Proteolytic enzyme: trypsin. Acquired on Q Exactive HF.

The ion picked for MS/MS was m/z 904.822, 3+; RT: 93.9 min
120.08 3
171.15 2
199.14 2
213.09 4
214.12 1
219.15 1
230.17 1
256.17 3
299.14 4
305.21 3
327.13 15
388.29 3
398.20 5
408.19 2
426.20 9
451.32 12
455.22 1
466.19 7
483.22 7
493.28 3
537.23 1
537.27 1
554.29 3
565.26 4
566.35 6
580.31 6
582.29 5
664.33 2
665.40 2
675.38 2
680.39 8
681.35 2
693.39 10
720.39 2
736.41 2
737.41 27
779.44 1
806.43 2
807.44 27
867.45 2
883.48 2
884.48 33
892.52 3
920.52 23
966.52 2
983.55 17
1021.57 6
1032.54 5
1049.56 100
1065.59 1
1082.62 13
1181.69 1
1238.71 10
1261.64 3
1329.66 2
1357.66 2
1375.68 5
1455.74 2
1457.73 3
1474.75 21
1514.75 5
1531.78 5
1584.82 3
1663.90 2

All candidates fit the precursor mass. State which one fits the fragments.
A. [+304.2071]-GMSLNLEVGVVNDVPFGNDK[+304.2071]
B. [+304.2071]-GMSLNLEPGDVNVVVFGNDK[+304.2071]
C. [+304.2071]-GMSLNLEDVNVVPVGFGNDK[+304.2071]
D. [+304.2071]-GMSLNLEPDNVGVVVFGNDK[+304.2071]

D fits best.

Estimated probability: 0.99
Peak labels: y1 at 451.32 | y2 at 566.35 | y3 at 680.39 | y4 at 737.41 | y5 at 884.48 | y6 at 983.55 | y7 at 1082.62 | y8 at 1181.69 | y9 at 1238.71 | y13 at 1663.90 | b2 at 493.28 | b3 at 580.31 | b4 at 693.39 | b5 at 807.44 | b6 at 920.52 | b7 at 1049.56 | b9 at 1261.64 | b10 at 1375.68 | b11 at 1474.75 | b12 at 1531.78 | y4-17 at 720.39 | y5-17 at 867.45 | y6-17 at 966.52 | y7-17 at 1065.59 | b4-18 at 675.38 | b7-17 at 1032.54 | b11-17 at 1457.73 | b12-17 at 1514.75 | a4 at 665.40 | a5 at 779.44 | a6 at 892.52 | a7 at 1021.57 | int(VV-28) at 171.15 | int(VV) at 199.14 | int(PD) at 213.09 | int(NV) at 214.12 | int(VGV) at 256.17 | int(PDN) at 327.13 | int(PDNV) at 426.20 | int(PDNVG) at 483.22 | int(PDNVGV) at 582.29 | immonium F at 120.08 | cleaved tag at 305.21